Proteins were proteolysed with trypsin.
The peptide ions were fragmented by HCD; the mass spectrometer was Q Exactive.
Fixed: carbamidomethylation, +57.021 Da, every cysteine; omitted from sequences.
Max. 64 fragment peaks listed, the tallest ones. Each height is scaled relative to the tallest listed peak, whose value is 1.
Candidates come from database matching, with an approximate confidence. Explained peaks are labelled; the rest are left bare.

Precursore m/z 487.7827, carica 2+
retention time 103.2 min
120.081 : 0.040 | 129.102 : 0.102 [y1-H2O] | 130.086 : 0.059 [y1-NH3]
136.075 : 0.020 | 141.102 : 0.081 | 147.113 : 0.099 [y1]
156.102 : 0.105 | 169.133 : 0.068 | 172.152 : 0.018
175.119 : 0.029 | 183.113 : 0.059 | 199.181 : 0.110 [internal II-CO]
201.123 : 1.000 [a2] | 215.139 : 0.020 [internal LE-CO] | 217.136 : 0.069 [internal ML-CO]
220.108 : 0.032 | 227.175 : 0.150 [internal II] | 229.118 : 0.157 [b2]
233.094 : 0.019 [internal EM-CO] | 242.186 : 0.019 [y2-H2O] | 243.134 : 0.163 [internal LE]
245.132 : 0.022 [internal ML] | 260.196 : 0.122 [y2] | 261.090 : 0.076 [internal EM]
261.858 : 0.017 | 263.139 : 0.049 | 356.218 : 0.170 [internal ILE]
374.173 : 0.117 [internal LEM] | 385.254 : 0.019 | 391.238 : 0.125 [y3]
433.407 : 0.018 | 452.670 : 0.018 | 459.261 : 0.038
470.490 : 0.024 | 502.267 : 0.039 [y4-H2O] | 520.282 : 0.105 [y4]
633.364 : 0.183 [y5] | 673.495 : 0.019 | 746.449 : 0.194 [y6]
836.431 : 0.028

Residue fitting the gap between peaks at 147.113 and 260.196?
Subtraction gives 113.083, which matches the residue mass of leucine or isoleucine (L/I) (113.084).

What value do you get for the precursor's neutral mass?
973.551 Da, calculated as (m/z − 1.00728) × 2.

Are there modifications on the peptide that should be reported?
No, nothing to report.

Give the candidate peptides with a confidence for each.
DIILEMLK - 99%